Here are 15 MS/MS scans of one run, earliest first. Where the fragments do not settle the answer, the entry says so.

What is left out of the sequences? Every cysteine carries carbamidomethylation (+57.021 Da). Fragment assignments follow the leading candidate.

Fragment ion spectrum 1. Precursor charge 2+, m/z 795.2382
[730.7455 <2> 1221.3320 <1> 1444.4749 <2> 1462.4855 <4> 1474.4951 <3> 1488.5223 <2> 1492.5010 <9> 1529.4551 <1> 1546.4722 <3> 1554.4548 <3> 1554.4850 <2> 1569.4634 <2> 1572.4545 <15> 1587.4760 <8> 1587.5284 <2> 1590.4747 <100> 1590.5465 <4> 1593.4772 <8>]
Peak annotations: no assignments
Suggested sequence: no confident match

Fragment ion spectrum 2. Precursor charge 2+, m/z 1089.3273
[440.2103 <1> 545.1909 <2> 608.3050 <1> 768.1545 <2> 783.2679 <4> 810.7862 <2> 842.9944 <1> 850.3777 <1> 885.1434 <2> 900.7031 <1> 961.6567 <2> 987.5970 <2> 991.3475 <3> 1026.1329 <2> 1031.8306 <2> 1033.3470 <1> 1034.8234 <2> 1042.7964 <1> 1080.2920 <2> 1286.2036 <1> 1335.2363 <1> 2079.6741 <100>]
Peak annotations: no assignments
Suggested sequence: not identified

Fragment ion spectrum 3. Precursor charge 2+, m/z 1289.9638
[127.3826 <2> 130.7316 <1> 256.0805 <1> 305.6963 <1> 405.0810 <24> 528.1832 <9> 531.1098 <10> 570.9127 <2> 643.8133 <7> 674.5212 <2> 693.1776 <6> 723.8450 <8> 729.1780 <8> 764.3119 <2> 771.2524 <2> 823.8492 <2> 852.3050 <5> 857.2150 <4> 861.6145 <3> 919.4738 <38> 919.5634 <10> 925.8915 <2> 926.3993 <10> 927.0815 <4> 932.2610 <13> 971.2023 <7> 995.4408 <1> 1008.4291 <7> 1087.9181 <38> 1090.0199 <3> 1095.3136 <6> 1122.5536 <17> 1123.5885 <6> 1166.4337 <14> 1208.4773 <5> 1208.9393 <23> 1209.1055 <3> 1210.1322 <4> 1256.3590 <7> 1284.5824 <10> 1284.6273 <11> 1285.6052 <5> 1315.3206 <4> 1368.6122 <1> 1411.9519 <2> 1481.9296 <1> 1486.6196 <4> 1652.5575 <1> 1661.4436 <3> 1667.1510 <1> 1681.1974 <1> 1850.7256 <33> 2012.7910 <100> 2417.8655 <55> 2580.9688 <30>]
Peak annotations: no assignments
Suggested sequence: unknown

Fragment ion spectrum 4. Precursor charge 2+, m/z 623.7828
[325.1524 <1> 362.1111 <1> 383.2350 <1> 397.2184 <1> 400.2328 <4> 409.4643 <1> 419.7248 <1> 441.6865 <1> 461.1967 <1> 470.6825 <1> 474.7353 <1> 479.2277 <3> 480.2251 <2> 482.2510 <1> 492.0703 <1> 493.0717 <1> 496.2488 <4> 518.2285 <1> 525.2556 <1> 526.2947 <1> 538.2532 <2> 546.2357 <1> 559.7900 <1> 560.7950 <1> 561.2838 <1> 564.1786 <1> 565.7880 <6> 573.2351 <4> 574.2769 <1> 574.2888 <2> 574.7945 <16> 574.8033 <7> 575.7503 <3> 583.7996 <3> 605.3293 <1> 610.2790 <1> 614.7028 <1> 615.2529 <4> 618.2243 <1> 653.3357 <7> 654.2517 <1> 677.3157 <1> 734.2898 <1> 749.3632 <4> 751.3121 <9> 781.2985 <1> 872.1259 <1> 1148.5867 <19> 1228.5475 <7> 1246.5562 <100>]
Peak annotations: no assignments
Suggested sequence: no confident match

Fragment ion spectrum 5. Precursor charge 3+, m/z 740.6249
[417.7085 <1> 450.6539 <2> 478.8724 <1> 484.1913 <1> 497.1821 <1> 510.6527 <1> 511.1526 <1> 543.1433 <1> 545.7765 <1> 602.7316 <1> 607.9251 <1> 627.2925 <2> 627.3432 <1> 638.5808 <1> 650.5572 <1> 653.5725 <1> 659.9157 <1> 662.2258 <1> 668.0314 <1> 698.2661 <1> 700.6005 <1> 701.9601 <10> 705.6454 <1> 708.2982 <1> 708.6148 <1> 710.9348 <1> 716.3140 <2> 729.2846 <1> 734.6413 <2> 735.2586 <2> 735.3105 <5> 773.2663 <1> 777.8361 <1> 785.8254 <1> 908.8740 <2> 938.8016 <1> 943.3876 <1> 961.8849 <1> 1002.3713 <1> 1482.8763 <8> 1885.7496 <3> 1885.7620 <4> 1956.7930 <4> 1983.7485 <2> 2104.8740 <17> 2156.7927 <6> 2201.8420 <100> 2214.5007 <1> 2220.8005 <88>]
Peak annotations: no assignments
Suggested sequence: unknown

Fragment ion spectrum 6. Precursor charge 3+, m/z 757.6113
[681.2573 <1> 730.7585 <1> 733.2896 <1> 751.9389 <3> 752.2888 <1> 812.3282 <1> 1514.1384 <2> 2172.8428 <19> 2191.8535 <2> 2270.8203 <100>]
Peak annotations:
mz,ion
681.2573,y10-H3PO4++
751.9389,p-NH3+++
812.3282,b6
2270.8203,p
Suggested sequence: DRDYFDYSRSDY(ph)EHS(ph)R (confidence 0.10); else DRDYFDY(ph)SRSDYEHS(ph)R (confidence 0.05); else DRDYFDYSRS(ph)DY(ph)EHSR (confidence 0.05); else DRDYFDY(ph)SRSDY(ph)EHSR (confidence 0.05)
Same sequence; the site is what is uncertain.

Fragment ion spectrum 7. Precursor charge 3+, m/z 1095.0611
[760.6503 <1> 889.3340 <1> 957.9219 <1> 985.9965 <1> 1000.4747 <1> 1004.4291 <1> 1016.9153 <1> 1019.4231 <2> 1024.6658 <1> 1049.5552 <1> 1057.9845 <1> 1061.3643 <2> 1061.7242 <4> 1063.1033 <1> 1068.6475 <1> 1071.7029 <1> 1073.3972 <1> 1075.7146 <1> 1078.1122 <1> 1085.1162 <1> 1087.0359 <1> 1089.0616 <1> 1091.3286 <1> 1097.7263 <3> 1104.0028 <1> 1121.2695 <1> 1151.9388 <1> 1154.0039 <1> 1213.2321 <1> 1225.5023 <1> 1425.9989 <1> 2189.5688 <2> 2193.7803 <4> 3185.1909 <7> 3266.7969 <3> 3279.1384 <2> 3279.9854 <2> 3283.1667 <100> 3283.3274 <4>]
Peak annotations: no assignments
Suggested sequence: unknown

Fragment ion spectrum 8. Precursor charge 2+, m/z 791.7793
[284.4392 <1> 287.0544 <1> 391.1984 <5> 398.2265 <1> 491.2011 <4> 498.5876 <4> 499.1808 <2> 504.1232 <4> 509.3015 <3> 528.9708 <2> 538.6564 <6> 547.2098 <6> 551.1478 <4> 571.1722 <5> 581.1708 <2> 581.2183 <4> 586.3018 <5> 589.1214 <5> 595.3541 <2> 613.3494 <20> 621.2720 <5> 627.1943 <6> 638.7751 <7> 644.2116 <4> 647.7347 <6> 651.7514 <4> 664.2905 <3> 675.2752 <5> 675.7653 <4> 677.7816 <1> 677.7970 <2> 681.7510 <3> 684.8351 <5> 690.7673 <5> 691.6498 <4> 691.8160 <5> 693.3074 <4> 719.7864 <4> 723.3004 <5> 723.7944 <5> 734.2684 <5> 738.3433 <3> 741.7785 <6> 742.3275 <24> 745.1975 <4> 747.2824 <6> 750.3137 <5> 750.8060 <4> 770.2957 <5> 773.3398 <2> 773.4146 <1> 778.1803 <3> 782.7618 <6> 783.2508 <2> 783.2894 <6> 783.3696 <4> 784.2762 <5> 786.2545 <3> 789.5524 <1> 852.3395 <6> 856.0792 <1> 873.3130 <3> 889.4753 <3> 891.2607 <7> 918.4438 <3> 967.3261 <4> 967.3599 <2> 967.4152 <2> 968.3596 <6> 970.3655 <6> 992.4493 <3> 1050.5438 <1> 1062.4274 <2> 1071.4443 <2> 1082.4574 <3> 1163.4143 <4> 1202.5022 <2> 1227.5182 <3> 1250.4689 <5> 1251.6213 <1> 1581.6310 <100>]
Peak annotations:
mz,ion
391.1984,y3
675.2752,y5-NH3
681.7510,y10-H2O++
734.2684,y11++
852.3395,y6
891.2607,b7
967.3599,y7
1062.4274,y8-H2O
Suggested sequence: DSGY(ph)IDCWDSER (confidence 0.65)

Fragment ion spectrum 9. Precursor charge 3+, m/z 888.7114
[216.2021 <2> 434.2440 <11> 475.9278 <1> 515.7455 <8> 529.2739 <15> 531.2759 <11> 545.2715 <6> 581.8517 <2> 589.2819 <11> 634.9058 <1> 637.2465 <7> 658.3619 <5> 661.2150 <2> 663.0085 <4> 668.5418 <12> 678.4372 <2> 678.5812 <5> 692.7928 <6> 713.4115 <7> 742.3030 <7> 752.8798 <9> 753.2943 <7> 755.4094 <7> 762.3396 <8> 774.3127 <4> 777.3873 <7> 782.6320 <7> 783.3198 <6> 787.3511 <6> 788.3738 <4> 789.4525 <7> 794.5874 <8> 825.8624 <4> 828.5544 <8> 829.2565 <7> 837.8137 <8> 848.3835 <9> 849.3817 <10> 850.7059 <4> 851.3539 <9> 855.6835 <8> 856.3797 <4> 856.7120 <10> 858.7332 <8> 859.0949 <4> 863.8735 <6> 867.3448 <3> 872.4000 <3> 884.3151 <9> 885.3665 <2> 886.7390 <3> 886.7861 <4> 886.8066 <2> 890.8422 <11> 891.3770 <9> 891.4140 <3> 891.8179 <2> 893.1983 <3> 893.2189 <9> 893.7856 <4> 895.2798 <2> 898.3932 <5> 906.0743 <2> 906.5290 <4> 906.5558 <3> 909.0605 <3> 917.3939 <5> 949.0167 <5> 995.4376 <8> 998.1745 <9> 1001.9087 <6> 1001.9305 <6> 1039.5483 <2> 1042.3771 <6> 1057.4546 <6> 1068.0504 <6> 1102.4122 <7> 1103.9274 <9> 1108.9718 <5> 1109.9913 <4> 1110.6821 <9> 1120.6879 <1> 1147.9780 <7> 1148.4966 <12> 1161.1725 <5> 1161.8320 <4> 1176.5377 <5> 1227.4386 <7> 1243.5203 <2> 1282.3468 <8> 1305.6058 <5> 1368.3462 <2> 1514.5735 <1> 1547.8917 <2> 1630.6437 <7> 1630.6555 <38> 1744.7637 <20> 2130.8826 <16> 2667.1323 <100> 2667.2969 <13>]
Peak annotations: no assignments
Suggested sequence: unidentified

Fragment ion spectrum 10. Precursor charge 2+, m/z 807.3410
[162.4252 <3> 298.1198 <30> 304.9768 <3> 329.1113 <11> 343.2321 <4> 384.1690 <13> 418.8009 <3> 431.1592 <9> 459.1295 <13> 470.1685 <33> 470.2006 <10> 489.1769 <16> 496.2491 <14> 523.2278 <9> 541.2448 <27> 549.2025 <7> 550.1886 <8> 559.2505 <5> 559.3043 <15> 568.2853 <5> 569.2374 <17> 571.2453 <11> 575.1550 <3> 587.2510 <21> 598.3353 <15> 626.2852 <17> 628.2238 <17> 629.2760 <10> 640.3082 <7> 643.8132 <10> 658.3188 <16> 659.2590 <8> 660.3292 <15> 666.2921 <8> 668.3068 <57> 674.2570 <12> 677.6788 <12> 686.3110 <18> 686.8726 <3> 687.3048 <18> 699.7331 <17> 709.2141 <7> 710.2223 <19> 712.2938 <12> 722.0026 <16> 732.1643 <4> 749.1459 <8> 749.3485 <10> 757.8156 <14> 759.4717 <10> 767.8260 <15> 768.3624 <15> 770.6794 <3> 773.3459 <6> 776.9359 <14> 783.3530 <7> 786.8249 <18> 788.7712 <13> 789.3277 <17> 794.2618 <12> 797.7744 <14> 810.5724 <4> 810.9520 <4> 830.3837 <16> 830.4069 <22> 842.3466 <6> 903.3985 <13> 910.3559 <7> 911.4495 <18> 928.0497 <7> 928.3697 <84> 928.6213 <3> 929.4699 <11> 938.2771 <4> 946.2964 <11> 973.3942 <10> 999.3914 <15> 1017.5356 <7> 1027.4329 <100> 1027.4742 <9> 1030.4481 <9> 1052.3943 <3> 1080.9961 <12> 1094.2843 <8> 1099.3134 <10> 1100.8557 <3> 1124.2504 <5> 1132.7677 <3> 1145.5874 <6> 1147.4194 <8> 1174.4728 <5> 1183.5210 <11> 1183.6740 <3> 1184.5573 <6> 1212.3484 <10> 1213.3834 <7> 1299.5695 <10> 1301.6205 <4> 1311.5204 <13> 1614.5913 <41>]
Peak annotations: no assignments
Suggested sequence: no peptide assigned

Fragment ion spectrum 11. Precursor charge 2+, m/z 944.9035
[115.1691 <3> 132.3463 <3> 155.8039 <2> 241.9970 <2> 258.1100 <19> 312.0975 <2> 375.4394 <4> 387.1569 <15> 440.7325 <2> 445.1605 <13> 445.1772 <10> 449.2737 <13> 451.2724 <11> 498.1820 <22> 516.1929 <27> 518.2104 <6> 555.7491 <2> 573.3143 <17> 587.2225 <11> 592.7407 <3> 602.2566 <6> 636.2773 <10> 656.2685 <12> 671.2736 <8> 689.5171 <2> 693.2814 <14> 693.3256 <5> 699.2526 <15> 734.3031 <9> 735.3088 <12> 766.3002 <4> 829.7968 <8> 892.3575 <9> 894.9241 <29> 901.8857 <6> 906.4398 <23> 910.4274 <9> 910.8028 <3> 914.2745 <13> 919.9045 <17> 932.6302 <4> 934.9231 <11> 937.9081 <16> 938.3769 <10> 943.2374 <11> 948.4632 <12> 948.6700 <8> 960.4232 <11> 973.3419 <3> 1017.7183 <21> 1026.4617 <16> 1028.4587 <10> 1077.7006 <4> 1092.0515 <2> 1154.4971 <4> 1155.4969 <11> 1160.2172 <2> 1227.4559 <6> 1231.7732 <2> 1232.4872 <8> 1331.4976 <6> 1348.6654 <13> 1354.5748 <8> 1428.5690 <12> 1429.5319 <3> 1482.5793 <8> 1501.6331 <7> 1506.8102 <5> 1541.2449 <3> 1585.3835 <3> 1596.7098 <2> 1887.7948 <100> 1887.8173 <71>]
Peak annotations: no assignments
Suggested sequence: unassigned

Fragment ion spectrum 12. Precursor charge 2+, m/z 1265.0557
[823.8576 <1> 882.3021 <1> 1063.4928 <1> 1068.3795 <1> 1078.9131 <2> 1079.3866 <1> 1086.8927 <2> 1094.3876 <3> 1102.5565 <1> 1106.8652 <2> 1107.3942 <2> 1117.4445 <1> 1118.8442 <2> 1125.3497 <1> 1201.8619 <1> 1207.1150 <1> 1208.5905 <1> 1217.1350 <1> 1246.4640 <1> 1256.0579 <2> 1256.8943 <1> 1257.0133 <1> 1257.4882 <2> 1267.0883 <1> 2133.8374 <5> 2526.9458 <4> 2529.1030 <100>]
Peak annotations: no assignments
Suggested sequence: unknown

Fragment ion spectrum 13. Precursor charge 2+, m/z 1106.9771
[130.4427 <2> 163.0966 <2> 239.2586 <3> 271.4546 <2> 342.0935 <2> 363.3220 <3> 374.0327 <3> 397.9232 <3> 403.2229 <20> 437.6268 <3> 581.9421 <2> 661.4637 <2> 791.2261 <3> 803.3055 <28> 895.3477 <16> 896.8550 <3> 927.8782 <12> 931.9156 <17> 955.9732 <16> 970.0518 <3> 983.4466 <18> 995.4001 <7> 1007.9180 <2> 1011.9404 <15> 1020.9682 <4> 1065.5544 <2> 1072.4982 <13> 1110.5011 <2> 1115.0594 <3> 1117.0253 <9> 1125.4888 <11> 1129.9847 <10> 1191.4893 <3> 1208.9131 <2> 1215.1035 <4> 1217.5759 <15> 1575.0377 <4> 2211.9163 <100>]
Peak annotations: no assignments
Suggested sequence: not identified

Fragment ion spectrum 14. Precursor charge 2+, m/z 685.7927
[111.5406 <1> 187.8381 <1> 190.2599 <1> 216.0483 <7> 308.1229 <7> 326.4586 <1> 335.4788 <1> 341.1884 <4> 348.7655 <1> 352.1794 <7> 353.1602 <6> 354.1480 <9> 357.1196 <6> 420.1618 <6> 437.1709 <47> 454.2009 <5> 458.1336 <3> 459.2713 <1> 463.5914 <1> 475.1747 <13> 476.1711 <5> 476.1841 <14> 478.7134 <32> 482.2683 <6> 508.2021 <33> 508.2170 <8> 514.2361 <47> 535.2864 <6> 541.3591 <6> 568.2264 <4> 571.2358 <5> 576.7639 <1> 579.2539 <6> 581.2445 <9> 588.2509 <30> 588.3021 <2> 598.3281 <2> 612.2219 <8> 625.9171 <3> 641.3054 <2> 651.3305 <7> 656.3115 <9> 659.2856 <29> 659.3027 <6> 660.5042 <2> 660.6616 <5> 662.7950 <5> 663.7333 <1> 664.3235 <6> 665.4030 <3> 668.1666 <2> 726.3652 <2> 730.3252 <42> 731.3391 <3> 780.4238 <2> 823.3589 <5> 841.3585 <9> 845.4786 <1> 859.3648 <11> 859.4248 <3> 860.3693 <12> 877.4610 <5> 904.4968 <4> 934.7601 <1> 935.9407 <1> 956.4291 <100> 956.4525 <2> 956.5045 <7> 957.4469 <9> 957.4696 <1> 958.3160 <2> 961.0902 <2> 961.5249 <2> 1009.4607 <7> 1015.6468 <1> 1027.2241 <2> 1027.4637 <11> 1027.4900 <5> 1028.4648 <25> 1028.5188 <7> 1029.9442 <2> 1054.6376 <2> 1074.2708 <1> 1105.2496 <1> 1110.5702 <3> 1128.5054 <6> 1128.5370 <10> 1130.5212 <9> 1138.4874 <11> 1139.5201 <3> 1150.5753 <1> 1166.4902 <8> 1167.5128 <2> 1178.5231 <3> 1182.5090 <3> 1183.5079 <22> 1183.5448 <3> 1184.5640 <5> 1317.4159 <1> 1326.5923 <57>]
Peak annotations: no assignments
Suggested sequence: no peptide assigned

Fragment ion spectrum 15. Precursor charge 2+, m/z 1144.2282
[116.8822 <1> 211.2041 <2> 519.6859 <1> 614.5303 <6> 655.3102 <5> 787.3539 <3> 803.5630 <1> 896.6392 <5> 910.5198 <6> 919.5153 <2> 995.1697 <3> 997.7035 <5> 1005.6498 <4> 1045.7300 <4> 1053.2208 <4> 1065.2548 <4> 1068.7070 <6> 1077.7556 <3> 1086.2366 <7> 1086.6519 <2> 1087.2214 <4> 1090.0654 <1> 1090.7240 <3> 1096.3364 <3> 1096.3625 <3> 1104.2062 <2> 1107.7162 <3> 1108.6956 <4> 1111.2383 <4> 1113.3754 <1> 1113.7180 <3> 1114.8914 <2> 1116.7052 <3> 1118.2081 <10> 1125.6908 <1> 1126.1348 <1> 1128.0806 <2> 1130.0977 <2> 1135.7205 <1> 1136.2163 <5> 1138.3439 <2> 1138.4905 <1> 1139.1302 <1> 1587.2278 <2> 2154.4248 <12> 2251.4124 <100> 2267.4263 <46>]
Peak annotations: no assignments
Suggested sequence: unknown

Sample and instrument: This one is from Homo sapiens. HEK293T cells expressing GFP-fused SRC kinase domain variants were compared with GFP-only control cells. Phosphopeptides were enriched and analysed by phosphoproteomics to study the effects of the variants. Sample conditions: strain: HEK293T; material: cell lysate; extract: TiO2 phosphopeptide enrichment. Digestion: trypsin.